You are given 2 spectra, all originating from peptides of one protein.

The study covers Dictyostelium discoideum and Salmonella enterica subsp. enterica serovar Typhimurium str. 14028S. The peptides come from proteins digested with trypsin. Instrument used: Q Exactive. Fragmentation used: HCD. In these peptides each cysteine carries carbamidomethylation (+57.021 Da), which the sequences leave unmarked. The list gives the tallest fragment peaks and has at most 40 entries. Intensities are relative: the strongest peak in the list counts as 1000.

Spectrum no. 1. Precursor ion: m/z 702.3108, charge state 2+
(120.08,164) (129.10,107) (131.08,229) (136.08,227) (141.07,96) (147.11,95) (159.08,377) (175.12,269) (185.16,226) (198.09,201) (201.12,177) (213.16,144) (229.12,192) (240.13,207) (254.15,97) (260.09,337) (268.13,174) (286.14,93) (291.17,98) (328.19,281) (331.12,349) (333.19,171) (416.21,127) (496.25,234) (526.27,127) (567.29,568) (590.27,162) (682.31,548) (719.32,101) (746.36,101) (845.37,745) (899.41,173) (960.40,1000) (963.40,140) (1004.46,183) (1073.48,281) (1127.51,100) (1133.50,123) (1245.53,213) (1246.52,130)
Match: ASGDLDYDAYSAR
Posterior probability: 90%
Explained peaks: {"y1": 175.12, "y3": 333.19, "y4": 496.25, "y5": 567.29, "y6": 682.31, "y7": 845.37, "y8": 960.40, "y9": 1073.48, "y11": 1245.53, "b2": 159.08, "b4": 331.12, "b2-H2O": 141.07, "b3-H2O": 198.09, "a2": 131.08, "DL-CO internal": 201.12, "DL internal": 229.12, "SGD internal": 260.09, "GDL internal": 286.14, "imm. Y": 136.08}

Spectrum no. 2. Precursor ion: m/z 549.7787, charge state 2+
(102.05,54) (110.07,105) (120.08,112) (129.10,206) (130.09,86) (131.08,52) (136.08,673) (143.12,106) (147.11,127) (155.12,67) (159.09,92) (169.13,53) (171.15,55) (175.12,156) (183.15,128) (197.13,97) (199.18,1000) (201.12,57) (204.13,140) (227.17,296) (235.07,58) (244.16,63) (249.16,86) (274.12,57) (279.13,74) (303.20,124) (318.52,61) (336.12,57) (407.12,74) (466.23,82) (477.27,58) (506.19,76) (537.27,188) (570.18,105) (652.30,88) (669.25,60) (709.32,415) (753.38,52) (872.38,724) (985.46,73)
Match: LLYGDAM[Dioxidation]VGK
Posterior probability: 90%
Explained peaks: {"y1": 147.11, "y2": 204.13, "y3": 303.20, "y4": 466.23, "y5": 537.27, "y6": 652.30, "y7": 709.32, "y8": 872.38, "y9": 985.46, "b2": 227.17, "y1-H2O": 129.10, "y1-NH3": 130.09, "a2": 199.18, "AM[Dioxidation] internal": 235.07, "YGD internal": 336.12, "imm. Y": 136.08}

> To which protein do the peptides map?
Aspartate aminotransferase, cytoplasmic (aatB, Q54SF7, Dictyostelium discoideum).

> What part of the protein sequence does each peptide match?
LLYGDAMVGK (118-127), ASGDLDYDAYSAR (255-267).

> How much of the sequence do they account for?
The covered part amounts to 23 of 438 residues (5%).